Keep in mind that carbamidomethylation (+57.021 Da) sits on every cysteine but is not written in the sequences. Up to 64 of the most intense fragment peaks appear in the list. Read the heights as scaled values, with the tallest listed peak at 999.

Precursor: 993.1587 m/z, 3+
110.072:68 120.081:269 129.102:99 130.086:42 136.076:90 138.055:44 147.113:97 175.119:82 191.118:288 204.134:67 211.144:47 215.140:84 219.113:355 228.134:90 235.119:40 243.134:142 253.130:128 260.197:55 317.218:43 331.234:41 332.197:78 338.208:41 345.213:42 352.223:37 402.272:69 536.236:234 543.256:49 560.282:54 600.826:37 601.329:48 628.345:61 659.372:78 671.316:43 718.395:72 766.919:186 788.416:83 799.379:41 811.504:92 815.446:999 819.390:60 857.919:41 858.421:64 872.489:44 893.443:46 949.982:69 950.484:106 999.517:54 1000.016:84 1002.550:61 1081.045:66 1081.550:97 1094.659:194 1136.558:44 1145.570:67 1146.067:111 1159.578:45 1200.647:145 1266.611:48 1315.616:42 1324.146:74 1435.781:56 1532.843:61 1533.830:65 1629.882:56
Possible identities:
#1 AFLNNQEYVLAHTEM[+15.9949]PTTLEGAEAAIK (confidence 99%)
Error: +0.1 ppm; Matched intensity: 52%; Bonds covered: 18 of 26; Precursor neutral mass: 2976.454 Da
Matched peaks: immonium H at 110.072 | immonium F at 120.081 | y(1)-H2O at 129.102 | y(1)-NH3 at 130.086 | immonium Y at 136.076 | y(1) at 147.113 | a(2) at 191.118 | internal TL at 215.140 | b(2) at 219.113 | internal LN at 228.134 | y(2) at 260.197 | y(3) at 331.234 | b(3) at 332.197 | y(4) at 402.272 | b(5)-NH3 at 543.256 | b(5) at 560.282 | y(12)++ at 600.826 | y(12)++ 13C at 601.329 | y(7) at 659.372 | b(6)-NH3 at 671.316 | y(8) at 788.416 | b(7)-H2O at 799.379 | y(16)++ at 857.919 | y(16)++ 13C at 858.421 | y(17)++ at 893.443 | y(18)++ at 949.982 | y(18)++ 13C at 950.484 | y(19)++ at 999.517 | y(19)++ 13C at 1000.016 | y(10) at 1002.550 | y(20)++ at 1081.045 | y(20)++ 13C at 1081.550 | y(21)-H2O++ at 1136.558 | y(21)++ at 1145.570 | y(21)++ 13C at 1146.067 | y(12) at 1200.647 | y(23)++ at 1266.611 | b(24)-NH3++ at 1315.616
Probable co-eluting peptide: EILPPPEDPSVPVALNIGK (2+, m/z 993.05): y(2) at 204.134 | b(2) at 243.134 | y(3) at 317.218 | y(8) at 811.504 | y(11) at 1094.659 | y(14) at 1435.781 | y(15) at 1532.843 | y(16) at 1629.882

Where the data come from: Sample organism: Homo sapiens. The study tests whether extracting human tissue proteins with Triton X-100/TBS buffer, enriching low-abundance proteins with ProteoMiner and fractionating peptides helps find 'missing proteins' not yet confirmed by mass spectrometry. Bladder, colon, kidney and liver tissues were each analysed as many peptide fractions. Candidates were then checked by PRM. The sample: material: kidney tissue; method: LC-MS/MS, Q Exactive HF. The method of fragmentation was HCD.